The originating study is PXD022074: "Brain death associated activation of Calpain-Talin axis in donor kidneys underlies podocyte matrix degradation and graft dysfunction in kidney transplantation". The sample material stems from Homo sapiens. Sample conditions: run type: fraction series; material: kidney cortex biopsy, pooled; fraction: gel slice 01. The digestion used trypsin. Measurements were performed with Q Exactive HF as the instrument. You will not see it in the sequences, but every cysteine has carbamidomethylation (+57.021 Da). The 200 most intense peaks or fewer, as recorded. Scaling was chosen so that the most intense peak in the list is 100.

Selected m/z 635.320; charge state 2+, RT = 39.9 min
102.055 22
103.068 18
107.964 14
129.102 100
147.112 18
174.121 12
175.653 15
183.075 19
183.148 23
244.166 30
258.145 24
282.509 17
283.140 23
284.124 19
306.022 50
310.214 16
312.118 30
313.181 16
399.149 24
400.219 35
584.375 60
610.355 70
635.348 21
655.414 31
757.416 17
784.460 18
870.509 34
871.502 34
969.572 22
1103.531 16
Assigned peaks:
* 147.112 = y1+
* 584.375 = y5+
* 655.414 = y6+
* 784.460 = y7+
* 183.075 = b2+
* 312.118 = b3+
* 399.149 = b4+
* 129.102 = y1-H2O+
* 258.145 = y2-NH3+
* 284.124 = a3+
* 310.214 = internal PLV
* 102.055 = immonium E
Best candidate: (pyro)-QAESSEAPLVQK
Confidence in the match: 99%
Modifications: cyclisation to pyroglutamate on the N-terminus | Formula: C54H88N14O21 | Calculated monoisotopic mass: 1268.6248 Da | Backbone bonds with an ion: 7 of 11 | From protein: Nesprin-2 (SYNE2, Q8WXH0) | Location: 2103-2114 | Taxon: Homo sapiens | Residues whose order the peaks leave open: Q1-A2, P8-Q11
Apparently also in the isolation window: DGKVIFPAPTPK/2 at m/z 635.36, with y2+ 244.166, b4+ 400.219, y6+ 610.355, y8+ 870.509, y9+ 969.572